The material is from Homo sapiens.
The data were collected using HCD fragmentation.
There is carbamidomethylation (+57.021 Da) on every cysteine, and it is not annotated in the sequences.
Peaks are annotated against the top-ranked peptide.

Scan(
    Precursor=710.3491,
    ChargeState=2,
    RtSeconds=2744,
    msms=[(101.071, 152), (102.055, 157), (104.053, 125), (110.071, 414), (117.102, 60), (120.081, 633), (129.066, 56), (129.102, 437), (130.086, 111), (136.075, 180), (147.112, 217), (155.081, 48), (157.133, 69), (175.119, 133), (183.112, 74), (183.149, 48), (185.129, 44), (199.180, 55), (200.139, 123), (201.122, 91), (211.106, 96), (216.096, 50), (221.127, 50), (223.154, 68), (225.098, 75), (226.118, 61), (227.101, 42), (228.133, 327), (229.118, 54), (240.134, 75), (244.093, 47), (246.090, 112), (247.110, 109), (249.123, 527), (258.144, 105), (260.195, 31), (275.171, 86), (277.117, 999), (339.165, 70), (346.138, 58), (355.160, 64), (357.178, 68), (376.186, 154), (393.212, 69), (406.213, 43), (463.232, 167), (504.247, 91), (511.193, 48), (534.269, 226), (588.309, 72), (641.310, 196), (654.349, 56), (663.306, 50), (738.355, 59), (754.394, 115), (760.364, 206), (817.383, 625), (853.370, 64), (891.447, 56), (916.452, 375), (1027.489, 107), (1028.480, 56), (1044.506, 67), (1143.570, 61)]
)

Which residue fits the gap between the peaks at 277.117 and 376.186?
The difference is 99.069, which corresponds to valine (V), residue mass 99.068.

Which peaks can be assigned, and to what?
101.071 -> Imm-Q, 102.055 -> Imm-E, 104.053 -> Imm-M, 120.081 -> Imm-F, 129.066 -> internal-AG, 129.102 -> y1-H2O, 130.086 -> y1-NH3, 147.112 -> y1, 155.081 -> internal-GP, 200.139 -> internal-VQ-CO, 201.122 -> internal-EV-CO, 211.106 -> internal-EV-H2O, 227.101 -> internal-PE, 228.133 -> internal-VQ, 229.118 -> internal-EV, 249.123 -> a2, 258.144 -> y2-NH3, 275.171 -> y2, 277.117 -> b2, 339.165 -> internal-EVQ-H2O, 355.160 -> internal-GPEA, 357.178 -> internal-EVQ, 376.186 -> b3, 406.213 -> y3, 463.232 -> y4, 504.247 -> b4, 534.269 -> y5, 663.306 -> y6, 760.364 -> y7, 817.383 -> y8, 916.452 -> y9, 1027.489 -> y10-NH3, 1044.506 -> y10, 1143.570 -> y11

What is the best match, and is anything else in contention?
FEVQVGPEAGMQK [99%]

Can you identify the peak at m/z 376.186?
The identity of the m/z 376.186 peak is b3: the first 3 residues (FEV), charge 1+.

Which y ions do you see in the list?
y1, y2, y3, y4, y5, y6, y7, y8, y9, y10 and y11.

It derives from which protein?
Filamin-B (FLNB, O75369), residues 539 to 551.